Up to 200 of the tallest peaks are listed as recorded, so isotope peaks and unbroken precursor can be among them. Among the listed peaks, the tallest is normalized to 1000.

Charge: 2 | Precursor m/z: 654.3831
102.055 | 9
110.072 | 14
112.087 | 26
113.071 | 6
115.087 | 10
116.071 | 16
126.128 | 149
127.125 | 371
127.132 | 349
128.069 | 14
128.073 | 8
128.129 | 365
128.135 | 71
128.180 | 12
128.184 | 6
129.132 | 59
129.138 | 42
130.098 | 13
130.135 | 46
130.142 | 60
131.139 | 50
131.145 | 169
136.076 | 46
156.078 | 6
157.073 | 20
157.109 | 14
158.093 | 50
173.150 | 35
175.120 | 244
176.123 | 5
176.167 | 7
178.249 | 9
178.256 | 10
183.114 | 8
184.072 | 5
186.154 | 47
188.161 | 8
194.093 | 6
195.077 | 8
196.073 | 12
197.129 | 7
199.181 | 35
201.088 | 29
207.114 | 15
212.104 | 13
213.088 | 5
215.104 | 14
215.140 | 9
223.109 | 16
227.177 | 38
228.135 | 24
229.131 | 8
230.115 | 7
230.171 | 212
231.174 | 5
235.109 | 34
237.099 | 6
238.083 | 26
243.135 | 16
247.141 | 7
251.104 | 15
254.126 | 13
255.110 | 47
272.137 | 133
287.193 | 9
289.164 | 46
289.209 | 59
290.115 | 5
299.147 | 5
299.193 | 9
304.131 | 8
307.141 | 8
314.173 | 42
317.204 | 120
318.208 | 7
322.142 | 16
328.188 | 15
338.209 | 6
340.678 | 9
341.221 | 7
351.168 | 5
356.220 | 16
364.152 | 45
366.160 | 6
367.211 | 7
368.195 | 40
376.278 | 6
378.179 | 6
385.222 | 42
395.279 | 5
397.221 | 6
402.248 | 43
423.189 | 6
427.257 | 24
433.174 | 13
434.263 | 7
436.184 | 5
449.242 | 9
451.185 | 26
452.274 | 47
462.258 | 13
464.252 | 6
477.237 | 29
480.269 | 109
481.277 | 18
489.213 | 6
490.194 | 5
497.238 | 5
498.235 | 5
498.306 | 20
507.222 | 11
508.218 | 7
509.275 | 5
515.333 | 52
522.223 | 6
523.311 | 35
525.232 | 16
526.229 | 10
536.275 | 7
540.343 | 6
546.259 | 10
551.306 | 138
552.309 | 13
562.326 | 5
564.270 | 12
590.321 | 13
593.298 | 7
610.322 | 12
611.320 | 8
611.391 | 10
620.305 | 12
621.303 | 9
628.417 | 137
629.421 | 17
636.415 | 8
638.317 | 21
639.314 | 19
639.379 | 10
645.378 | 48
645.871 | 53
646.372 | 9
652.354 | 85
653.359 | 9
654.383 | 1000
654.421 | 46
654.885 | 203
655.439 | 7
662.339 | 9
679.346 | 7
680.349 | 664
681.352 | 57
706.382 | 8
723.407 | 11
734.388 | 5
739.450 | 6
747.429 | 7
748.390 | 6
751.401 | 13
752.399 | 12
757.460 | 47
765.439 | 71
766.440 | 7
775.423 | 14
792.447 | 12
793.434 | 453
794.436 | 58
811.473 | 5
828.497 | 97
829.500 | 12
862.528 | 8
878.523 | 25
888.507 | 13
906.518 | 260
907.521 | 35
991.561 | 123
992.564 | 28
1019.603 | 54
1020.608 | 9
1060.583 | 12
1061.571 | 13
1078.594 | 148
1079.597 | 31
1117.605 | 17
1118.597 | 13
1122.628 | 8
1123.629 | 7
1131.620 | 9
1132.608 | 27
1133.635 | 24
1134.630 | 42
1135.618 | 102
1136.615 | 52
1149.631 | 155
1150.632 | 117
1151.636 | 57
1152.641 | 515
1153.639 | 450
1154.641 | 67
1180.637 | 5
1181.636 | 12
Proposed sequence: [TMT6plex]-SYAEILLNR
Probability: 0.99
Modifications: a TMT 6/10/11-plex tag on the N-terminus
Precursor error: +5.2 ppm
Explained intensity: 71%
Bond coverage: 8 of 8
Species: Desulfitobacterium hafniense
Observed mass: 1306.752 Da
Peptide ends: one end was not made by the enzyme
Residues the ladder does not order: none
Fragment annotation: y1 at 175.120, y2 at 289.164, y3 at 402.248, y4 at 515.333, y5 at 628.417, y6 at 757.460, y7 at 828.497, y8 at 991.561, b1 at 317.204, b2 at 480.269, b3 at 551.306, b4 at 680.349, b5 at 793.434, b6 at 906.518, b7 at 1019.603, y1-H2O at 157.109, y1-NH3 at 158.093, y2-NH3 at 272.137, y3-NH3 at 385.222, y4-NH3 at 498.306, y5-NH3 at 611.391, y6-H2O at 739.450, y7-NH3 at 811.473, b2-H2O at 462.258, b4-H2O at 662.339, b5-H2O at 775.423, b6-H2O at 888.507, a1 at 289.209, a2 at 452.274, a3 at 523.311, a4 at 652.354, a5 at 765.439, a6 at 878.523, prec-H2O^2 at 645.378, prec-NH3^2 at 645.871, prec^2 at 654.383, int. IL-CO at 199.181, int. AE at 201.088, int. YA-CO at 207.114, int. EI-CO at 215.140, int. IL at 227.177, int. LN at 228.135, int. YA at 235.109, int. EI at 243.135, int. AEI at 314.173, int. EIL-H2O at 338.209, int. LLN at 341.221, int. EIL at 356.220, int. YAE at 364.152, int. AEIL at 427.257, int. YAEI at 477.237, imm E at 102.055, imm R-NH3 at 112.087, imm Y at 136.076, cleaved tag at 230.171, reporter at 126.128, reporter at 127.125, reporter at 127.132, reporter at 128.129, reporter at 128.135, reporter at 129.132, reporter at 129.138, reporter at 130.135, reporter at 130.142, reporter at 131.139, reporter at 131.145, y1 M+1 at 176.123, cleaved tag M+1 at 231.174, b1 M+1 at 318.208, b3 M+1 at 552.309, y5 M+1 at 629.421, prec-NH3^2 M+1 at 646.372, a4 M+1 at 653.359, prec^2 M+1 at 654.885, b4 M+1 at 681.352, a5 M+1 at 766.440, b5 M+1 at 794.436, y7 M+1 at 829.500, b6 M+1 at 907.521, y8 M+1 at 992.564, b7 M+1 at 1020.608

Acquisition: Source organism: Desulfitobacterium hafniense DCB-2. Conditions of this sample: strain: DCB-2; material: cells; extract: OFF-Gel peptide fraction; fraction: 05. The digest was prepared with trypsin. Measured on Orbitrap Fusion Lumos (HCD).